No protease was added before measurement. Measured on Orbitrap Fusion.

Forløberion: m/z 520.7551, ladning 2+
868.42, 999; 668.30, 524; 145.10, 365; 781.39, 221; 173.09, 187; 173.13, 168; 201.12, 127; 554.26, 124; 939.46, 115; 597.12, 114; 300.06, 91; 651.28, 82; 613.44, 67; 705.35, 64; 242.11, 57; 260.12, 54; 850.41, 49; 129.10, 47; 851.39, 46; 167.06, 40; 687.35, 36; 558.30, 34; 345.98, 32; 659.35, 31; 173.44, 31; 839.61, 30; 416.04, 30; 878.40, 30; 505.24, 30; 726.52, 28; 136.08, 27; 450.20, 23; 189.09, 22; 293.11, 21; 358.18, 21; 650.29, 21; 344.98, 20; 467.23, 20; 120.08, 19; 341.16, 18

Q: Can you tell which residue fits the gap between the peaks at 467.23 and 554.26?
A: With a residue mass of 87.03, serine (S) matches the gap of 87.03.

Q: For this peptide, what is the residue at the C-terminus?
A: Tyrosine (Y)

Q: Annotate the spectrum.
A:
* 467.23 = y3+
* 554.26 = y4+
* 668.30 = y5+
* 781.39 = y6+
* 868.42 = y7+
* 939.46 = y8+
* 173.09 = b2+
* 260.12 = b3+
* 293.11 = y2-H2O+
* 450.20 = y3-NH3+
* 650.29 = y5-H2O+
* 651.28 = y5-NH3+
* 850.41 = y7-H2O+
* 851.39 = y7-NH3+
* 242.11 = b3-H2O+
* 145.10 = a2+
* 173.13 = int SL-CO
* 201.12 = int SL
* 358.18 = int NSR
* 136.08 = imm(Y)

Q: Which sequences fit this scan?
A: TASLNSREY (0.99)